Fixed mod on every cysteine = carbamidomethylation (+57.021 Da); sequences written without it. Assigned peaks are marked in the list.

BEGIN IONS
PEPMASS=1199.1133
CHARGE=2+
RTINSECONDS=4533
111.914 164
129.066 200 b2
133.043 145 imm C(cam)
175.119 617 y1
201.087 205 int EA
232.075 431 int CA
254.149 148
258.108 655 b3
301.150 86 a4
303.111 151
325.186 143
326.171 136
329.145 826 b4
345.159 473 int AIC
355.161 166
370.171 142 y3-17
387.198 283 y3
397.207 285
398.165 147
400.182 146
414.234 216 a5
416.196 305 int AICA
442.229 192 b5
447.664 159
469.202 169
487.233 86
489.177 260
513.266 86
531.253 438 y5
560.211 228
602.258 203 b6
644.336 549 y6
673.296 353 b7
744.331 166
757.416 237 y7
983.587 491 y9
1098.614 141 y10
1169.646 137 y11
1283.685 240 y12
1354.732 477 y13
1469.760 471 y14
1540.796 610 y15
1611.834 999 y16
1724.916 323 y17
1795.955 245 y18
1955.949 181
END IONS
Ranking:
* AGEAICAIAADANADLLILGSPDR, 0.99
Theoretical neutral mass: 2396.2006 Da
Precursor mass error: +4.8 ppm
Share of listed intensity explained: 79%
Cleavages seen: 19 of 23
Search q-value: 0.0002
Precursor neutral mass: 2396.212 Da
Order not fixed by the main ion series: A1-G2, G20-S21, P22-D23

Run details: Source species: Synechococcus elongatus PCC 7942 = FACHB-805. Sample conditions: strain: PCC 7942; material: isolated thylakoid membranes; genotype: wild type; medium: BG11; treatment: growth light (40 µmol photons m-2 s-1); time: 14 days. Protease for the digest: trypsin. Data acquired on Q Exactive.